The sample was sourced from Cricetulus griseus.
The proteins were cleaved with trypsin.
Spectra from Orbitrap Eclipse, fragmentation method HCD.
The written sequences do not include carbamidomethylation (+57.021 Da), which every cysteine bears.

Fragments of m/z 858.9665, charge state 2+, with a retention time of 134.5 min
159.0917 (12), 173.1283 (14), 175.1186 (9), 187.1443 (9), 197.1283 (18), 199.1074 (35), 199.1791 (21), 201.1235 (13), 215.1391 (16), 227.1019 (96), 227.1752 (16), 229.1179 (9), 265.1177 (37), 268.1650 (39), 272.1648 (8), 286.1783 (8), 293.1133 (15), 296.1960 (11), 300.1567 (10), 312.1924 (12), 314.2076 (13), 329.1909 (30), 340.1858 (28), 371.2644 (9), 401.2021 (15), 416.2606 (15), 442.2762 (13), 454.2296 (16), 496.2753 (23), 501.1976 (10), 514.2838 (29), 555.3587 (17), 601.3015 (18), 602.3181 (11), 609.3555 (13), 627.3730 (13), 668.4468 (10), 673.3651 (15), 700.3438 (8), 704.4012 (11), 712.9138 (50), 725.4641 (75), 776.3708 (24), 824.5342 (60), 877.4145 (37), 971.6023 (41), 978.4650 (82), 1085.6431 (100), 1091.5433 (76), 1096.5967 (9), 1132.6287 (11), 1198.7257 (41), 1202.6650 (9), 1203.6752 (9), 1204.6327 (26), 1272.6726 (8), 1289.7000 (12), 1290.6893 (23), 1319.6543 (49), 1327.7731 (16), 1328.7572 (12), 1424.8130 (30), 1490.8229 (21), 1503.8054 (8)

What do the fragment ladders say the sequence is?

In neutral form, the 2+ precursor at m/z 858.9665 has a mass of 1715.918 Da.

Reading from the C-terminal end, the y series starts at water plus a proton (19.018):
y1 175.1186: +156.1008 = R
y3 329.1909: +154.0723 = a gap (could be G + P, in either order)
y4 442.2762: +113.0853 = L/I
y5 555.3587: +113.0825 = L/I
y6 668.4468: +113.0881 = L/I
y7 725.4641: +57.0173 = G
y8 824.5342: +99.0701 = V
y9 971.6023: +147.0681 = F
y10 1085.6431: +114.0408 = N
y11 1198.7257: +113.0826 = L/I
y12 1327.7731: +129.0474 = E
y13 1424.8130: +97.0399 = P
Spacing between the final y ion and MH+: 292.11 = a gap (could be E + Y, in either order)

These steps get as far as [292.11 Da]PELNFVGLLL[154.0723 Da]R, leaving the gaps open. L = Leu or Ile.

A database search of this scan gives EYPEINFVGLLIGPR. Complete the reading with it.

Gap 292.11 -> EY (292.106)
Gap 154.0723 -> GP (154.074)
Peptide mass: 1715.925 Da (calculated).

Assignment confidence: very strong
Interpreted peaks:
- y1, 175.1186
- y3, 329.1909
- y4, 442.2762
- y5, 555.3587
- y6, 668.4468
- y7, 725.4641
- y8, 824.5342
- y9, 971.6023
- y10, 1085.6431
- y11, 1198.7257
- y12, 1327.7731
- y13, 1424.8130
- y13++, 712.9138
- b2, 293.1133
- y13-NH3++, 704.4012
- b4-H2O, 501.1976
- a2, 265.1177
- int(IGP), 268.1650
- int(PEI), 340.1858
- int(PEIN), 454.2296